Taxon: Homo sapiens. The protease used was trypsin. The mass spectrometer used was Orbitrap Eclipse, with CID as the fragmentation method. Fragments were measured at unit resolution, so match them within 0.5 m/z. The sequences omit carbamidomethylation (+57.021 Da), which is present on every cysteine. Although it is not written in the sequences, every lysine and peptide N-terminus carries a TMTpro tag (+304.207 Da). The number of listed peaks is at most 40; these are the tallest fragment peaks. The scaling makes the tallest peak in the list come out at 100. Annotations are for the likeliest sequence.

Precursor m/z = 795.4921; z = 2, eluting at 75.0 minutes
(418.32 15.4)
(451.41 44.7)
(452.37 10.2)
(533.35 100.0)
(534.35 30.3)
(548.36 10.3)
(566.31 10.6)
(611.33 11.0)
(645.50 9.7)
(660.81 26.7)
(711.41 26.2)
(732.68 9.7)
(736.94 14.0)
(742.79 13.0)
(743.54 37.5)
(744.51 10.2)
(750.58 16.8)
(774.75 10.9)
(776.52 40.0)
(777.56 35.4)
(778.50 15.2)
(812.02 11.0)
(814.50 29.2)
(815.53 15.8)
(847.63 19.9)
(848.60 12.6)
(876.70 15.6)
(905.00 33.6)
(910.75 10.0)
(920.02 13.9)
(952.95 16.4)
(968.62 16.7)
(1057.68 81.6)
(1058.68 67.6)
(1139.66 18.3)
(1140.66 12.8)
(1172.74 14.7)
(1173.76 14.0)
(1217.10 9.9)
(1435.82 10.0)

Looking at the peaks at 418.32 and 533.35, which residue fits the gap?
The spacing of 115.03 matches aspartate (D), whose residue mass is 115.03.

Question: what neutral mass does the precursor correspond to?
1588.970 Da, the result of (m/z minus 1.00728) times 2.

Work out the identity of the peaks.
451.41 y(1) +K, 566.31 y(2) +D, 776.52 y(4) +PL, 847.63 y(5) +A, 1057.68 y(7) +PL, 1172.74 y(8) +D, 418.32 b(1) +I, 533.35 b(2) +D, 743.54 b(4) +PL, 814.50 b(5) +A, 1139.66 b(8) +PLD, 548.36 y(2)-H2O, 452.37 y(1) 13C, 534.35 b(2) 13C, 744.51 b(4) 13C, 815.53 b(5) 13C, 848.60 y(5) 13C, 1058.68 y(7) 13C, 1140.66 b(8) 13C

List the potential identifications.
1. IDPLAPLDK | near certain